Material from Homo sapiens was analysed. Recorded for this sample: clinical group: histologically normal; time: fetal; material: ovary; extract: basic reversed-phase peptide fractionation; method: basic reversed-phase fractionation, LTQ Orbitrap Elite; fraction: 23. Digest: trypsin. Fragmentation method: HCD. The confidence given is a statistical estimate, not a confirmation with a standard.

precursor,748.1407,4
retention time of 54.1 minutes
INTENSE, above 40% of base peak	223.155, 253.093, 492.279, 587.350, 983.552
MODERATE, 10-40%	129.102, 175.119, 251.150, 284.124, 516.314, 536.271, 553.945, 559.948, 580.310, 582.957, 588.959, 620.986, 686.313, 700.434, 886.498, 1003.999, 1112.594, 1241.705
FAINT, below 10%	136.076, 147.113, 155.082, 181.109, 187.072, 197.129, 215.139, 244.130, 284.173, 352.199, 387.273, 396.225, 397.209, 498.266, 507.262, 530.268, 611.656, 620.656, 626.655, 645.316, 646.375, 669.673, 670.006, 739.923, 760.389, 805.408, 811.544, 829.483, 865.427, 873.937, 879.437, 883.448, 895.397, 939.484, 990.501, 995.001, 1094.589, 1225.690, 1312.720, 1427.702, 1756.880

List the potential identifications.
- HITLDKTWKGSDHSASLEPGELAELVR	99%

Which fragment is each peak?
175.119	y1
387.273	y3
516.314	y4
587.350	y5
700.434	y6
829.483	y7
886.498	y8
983.552	y9
492.279	y9++
1112.594	y10
1225.690	y11
1312.720	y12
251.150	b2
352.199	b3
580.310	b5
498.266	b8++
760.389	b13++
507.262	b13+++
536.271	b14+++
559.948	b15+++
588.959	b16+++
939.484	b17++
626.655	b17+++
1003.999	b18++
669.673	b18+++
1094.589	y10-H2O
396.225	b7-H2O++
873.937	b16-H2O++
995.001	b18-H2O++
223.155	a2
155.082	internal PG
187.072	internal GE
197.129	internal IT-H2O
215.139	internal IT
244.130	internal DK
253.093	internal DH
284.124	internal EPG
397.209	internal LEPG
670.006	b18+++ isotope

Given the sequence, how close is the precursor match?
Theory gives m/z 748.1399; the error is then +1.1 ppm.

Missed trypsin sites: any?
2 in total, after K6 and K9.

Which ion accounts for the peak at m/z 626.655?
The annotation at m/z 626.655 is b17+++, which stands for the first 17 residues (HITLDKTWKGSDHSASL), charge 3+.